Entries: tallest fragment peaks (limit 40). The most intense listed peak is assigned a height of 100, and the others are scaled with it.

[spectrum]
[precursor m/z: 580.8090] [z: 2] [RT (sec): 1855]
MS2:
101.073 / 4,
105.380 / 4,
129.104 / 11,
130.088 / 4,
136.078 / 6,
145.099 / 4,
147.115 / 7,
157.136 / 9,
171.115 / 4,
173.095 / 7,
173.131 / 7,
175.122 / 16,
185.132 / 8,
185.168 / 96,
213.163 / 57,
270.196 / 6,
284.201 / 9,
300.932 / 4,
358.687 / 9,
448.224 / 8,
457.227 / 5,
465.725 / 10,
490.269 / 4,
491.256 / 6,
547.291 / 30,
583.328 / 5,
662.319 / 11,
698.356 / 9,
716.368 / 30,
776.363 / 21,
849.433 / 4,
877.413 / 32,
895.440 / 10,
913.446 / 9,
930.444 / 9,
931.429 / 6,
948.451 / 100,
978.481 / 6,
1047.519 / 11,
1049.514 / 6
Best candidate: IVATNDGSLDR
Reliability: secure, 99%
Close rivals: n/a
Modified residues: none
Elemental formula: C47H81N15O19
Theoretical neutral mass: 1159.5833 Da
Share of listed intensity explained: 71%
Backbone bonds with an ion: 8 of 10
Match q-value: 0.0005
From protein: Leucine--tRNA ligase (leuS, A0A2X0SDT2)
Residues: 646-656
Protein's organism: Brochothrix thermosphacta
Ion assignments: 145.099: internal-AT-CO, 171.115: internal-VA, 173.095: internal-AT, 175.122: y1, 185.168: a2, 213.163: b2, 284.201: b3, 465.725: y9-H2O^2, 490.269: y4, 547.291: y5, 662.319: y6, 776.363: y7, 877.413: y8, 930.444: y9-H2O, 931.429: y9-NH3, 948.451: y9, 1047.519: y10
Probably mixed in: RIPTDDQSLPQSQEK [z=3] - 147.115: y1, 270.196: b2, 491.256: y4, 583.328: b5, 698.356: b6, 716.368: y6, 913.446: b8

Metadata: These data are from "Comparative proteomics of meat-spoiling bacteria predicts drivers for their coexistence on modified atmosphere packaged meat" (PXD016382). Sample details: material: bacterial cells; medium: meat simulation medium; time: exponential growth phase. Peptides were generated by digestion with trypsin. Fragmentation by HCD; spectra measured on Q Exactive HF-X.